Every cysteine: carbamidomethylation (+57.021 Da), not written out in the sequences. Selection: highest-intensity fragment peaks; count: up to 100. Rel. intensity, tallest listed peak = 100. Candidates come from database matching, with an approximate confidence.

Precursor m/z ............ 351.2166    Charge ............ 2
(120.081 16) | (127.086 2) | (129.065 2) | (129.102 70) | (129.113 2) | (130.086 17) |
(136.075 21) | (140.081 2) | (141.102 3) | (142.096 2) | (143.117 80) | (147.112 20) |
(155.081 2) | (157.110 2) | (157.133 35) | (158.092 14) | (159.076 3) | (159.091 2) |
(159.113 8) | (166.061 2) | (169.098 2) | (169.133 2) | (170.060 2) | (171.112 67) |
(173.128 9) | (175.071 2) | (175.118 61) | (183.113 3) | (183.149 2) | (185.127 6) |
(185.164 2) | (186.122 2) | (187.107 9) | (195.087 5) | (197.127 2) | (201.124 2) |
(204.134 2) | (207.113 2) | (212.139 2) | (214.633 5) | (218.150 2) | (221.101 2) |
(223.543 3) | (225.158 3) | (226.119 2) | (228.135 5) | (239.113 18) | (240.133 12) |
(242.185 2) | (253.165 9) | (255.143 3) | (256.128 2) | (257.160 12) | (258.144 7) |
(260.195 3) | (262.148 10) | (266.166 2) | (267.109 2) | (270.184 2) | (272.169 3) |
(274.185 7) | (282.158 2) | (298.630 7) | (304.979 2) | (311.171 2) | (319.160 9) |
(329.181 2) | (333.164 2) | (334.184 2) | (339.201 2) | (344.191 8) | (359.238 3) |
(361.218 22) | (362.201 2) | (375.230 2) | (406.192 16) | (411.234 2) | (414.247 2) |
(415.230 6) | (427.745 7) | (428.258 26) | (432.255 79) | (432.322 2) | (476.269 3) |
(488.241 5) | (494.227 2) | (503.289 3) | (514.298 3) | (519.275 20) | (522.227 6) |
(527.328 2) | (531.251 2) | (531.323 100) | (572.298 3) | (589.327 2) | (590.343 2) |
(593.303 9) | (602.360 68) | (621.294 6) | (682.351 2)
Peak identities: 175.118 -> y1; 274.185 -> y2; 361.218 -> y3; 432.255 -> y4; 531.323 -> y5; 266.166 -> y5++; 602.360 -> y6; 171.112 -> b2; 157.110 -> y1-H2O; 158.092 -> y1-NH3; 257.160 -> y2-NH3; 344.191 -> y3-NH3; 414.247 -> y4-H2O; 415.230 -> y4-NH3; 514.298 -> y5-NH3; 143.117 -> a2; 242.185 -> a3; 159.076 -> AS internal; 159.113 -> SV-CO internal; 169.098 -> SV-H2O internal; 187.107 -> SV internal; 240.133 -> VAS-H2O internal; 258.144 -> VAS internal; 329.181 -> AVAS internal; 129.113 -> imm R
Rank 1: VAVASVR (high, 99%)
Mods: none; Calculated monoisotopic mass: 700.4232 Da; Error: -6.4 ppm; Share of listed intensity explained: 55%; Bond coverage: 6 of 6; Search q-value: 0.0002; Taxon: Mus musculus; Stretches of unproven order: none

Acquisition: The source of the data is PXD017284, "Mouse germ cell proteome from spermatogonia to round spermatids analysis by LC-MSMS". This one is from Mus musculus. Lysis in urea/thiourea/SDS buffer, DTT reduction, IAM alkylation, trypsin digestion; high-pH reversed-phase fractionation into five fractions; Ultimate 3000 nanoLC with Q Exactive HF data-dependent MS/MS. Experimental condition: material: male germ cells; fraction: fraction 3. Peptides were generated by digestion with trypsin. Spectra were acquired by HCD fragmentation; the instrument was Q Exactive HF.